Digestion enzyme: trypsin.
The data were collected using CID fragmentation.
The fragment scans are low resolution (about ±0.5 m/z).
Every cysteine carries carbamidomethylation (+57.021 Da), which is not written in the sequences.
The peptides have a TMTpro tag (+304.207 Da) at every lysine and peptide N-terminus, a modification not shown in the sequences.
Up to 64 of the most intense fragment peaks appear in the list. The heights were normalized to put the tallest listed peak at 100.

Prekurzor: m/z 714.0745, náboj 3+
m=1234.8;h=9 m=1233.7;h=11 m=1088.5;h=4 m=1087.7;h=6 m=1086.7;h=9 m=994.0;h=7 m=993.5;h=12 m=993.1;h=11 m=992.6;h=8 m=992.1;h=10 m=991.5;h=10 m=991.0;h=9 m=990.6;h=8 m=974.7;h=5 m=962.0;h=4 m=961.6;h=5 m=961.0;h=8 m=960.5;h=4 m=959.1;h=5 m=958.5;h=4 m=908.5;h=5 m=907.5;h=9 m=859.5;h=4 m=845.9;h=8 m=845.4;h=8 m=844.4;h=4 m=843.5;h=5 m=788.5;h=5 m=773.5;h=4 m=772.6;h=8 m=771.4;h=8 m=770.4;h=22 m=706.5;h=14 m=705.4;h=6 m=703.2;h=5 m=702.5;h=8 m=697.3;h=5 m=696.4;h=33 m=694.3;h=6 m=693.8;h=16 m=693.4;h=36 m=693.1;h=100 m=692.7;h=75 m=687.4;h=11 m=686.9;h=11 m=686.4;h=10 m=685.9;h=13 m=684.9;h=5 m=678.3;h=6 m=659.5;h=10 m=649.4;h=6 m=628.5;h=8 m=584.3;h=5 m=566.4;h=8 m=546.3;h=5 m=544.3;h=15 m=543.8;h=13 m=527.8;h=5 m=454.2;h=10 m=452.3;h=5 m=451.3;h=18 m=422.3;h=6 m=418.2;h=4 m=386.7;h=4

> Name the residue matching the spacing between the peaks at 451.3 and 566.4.
With a residue mass of 115.0, aspartate (D) matches the gap of 115.1.

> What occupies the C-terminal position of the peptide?
Lysine, symbol K.

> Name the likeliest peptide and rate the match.
LQLLSNLFHGM(ox)DK, confident

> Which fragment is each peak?
b1 (418.2), y1 (451.3), y1 isotope (452.3), y5++ (454.2), y6++ (527.8), b7++ (544.3), b2 (546.3), y2 (566.4), y7++ (584.3), b3 (659.5), y9++ (684.9), b9++ (685.9), y3-NH3 (696.4), y3-NH3 isotope (697.3), y4 (770.4), y4 isotope (771.4), b4 (772.6), b4 isotope (773.5), b12++ (845.9), b5 (859.5), y5 (907.5), y5 isotope (908.5), b7 (1086.7), b7 isotope (1087.7), b8 (1233.7), b8 isotope (1234.8)